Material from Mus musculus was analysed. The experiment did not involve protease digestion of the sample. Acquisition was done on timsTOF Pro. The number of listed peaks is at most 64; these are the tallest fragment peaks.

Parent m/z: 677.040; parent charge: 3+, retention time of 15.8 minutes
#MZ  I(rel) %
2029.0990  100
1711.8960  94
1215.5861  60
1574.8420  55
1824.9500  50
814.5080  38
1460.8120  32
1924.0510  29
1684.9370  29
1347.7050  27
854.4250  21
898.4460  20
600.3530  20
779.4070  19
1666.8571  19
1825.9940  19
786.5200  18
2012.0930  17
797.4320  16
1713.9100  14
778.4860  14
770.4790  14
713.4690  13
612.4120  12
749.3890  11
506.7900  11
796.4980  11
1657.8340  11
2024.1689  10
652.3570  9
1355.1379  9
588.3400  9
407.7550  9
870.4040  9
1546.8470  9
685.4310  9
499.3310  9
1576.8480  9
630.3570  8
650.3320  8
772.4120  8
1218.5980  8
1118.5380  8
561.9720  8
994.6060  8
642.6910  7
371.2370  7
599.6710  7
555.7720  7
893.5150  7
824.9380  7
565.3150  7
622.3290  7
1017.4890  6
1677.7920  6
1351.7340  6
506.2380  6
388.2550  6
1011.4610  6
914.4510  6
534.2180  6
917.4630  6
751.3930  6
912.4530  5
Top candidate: RTLKLTTPTYGDLNHLVS
Probability: 0.99
Alternatives: none
PTMs: none | Formula: C90H149N25O28 | Backbone bonds with an ion: 13 of 17 | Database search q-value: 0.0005 | Order not fixed by the main ion series: R1-L3, G11-D12, L16-V17
Identified fragments:
| m/z | ion |
|---|---|
| 854.4250 | y(8) |
| 1017.4890 | y(9) +Y |
| 1118.5380 | y(10) +T |
| 1215.5861 | y(11) +P |
| 371.2370 | b(3) +RTL |
| 499.3310 | b(4) +K |
| 612.4120 | b(5) +L |
| 713.4690 | b(6) +T |
| 814.5080 | b(7) +T |
| 407.7550 | b(7)^2 |
| 588.3400 | b(10)^2 +PTY |
| 1347.7050 | b(12) +GD |
| 1460.8120 | b(13) +L |
| 1574.8420 | b(14) +N |
| 1711.8960 | b(15) +H |
| 1924.0510 | b(17) +LV |
| 779.4070 | y(7)-H2O |
| 796.4980 | b(7)-H2O |
| 994.6060 | b(9)-H2O |
| 1546.8470 | a(14) |
| 2029.0990 | precursor |
| 534.2180 | int PTYGD |